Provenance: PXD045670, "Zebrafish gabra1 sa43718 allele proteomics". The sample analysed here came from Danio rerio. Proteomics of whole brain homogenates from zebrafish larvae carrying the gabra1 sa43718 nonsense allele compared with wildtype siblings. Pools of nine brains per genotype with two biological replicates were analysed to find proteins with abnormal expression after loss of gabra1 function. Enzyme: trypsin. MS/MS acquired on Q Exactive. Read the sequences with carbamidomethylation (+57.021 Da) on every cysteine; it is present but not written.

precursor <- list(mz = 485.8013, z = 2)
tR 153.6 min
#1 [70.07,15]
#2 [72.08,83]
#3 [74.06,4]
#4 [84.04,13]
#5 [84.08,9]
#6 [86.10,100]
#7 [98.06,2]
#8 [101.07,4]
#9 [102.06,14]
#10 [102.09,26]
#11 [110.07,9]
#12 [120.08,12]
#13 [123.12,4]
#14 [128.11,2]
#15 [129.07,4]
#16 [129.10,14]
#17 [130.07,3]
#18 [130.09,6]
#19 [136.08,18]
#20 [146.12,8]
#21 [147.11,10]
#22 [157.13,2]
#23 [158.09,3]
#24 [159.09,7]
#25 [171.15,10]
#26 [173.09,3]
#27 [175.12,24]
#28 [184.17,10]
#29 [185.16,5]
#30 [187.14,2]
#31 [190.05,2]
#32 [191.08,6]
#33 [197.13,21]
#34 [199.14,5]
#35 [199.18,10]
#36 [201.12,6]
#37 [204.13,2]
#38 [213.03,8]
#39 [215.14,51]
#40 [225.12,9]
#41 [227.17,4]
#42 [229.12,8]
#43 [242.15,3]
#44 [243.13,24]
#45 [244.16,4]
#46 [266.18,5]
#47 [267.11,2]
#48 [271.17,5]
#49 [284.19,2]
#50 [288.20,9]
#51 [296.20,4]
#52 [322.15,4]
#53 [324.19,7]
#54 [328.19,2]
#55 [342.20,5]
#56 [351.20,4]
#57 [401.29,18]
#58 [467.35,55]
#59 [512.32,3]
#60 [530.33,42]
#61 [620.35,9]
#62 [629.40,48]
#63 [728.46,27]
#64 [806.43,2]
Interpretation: ELVVEIIR
Confidence: 99%
Modified residues: none | Chemical formula: C44H79N11O13 | Mass error: +2.2 ppm | From protein: Far upstream element-binding protein 3 isoform X1 (fubp3, A0AC58JIU8) | Neutral mass: 969.588 Da | Stretches of unproven order: E1-L2
Peak assignments: 72.08 [V immonium], 84.04 [E-18 immonium], 86.10 [L/I immonium], 102.06 [a1], 158.09 [y1-17], 171.15 [internal VV-28], 175.12 [y1], 199.14 [internal VV], 199.18 [internal II-28], 201.12 [internal VE-28], 215.14 [a2], 225.12 [b2-18], 227.17 [internal II], 229.12 [internal VE], 243.13 [b2], 271.17 [y2-17], 288.20 [y2], 324.19 [b3-18], 328.19 [internal VVE], 342.20 [b3], 401.29 [y3], 512.32 [y4-18], 530.33 [y4], 629.40 [y5], 728.46 [y6]